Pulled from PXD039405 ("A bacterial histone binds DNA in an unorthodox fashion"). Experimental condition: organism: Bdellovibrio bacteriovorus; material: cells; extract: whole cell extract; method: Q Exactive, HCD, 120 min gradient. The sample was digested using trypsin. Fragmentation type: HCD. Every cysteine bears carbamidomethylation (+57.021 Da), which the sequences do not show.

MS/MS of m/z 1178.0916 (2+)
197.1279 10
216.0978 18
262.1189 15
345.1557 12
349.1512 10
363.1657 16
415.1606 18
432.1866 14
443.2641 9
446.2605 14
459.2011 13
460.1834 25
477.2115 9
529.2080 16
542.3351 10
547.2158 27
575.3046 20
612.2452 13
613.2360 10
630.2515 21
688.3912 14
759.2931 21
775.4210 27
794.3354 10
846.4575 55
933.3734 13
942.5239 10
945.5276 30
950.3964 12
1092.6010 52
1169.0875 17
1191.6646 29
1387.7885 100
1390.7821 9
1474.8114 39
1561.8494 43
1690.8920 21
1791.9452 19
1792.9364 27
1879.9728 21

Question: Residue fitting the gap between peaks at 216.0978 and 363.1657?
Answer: The match is phenylalanine (F): gap 147.0679, residue mass 147.0684.

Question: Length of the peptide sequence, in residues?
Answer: The peptide is 22 residues long.

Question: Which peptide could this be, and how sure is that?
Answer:
- QSFNSTESSPVVFVASIEEAVK (0.99)

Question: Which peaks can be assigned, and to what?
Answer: internal-PV = 197.1279, b2 = 216.0978, internal-FN = 262.1189, b3-H2O = 345.1557, internal-SFN = 349.1512, b3 = 363.1657, internal-PVVF = 443.2641, y4 = 446.2605, b4-H2O = 459.2011, b4-NH3 = 460.1834, b4 = 477.2115, internal-PVVFV = 542.3351, b5-NH3 = 547.2158, y5 = 575.3046, y6 = 688.3912, y7 = 775.4210, b7 = 794.3354, y8 = 846.4575, y9 = 945.5276, b9-H2O = 950.3964, y10 = 1092.6010, precursor-H2O^2 = 1169.0875, y11 = 1191.6646, y13 = 1387.7885, y14 = 1474.8114, y15 = 1561.8494, y16 = 1690.8920, y17 = 1791.9452, y17 M+1 = 1792.9364

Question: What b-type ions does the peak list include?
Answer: b2, b3, b4 and b7.

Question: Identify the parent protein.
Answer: Dihydrofolate reductase (folA, Q6MID1, Bdellovibrio bacteriovorus), residues 71 to 92.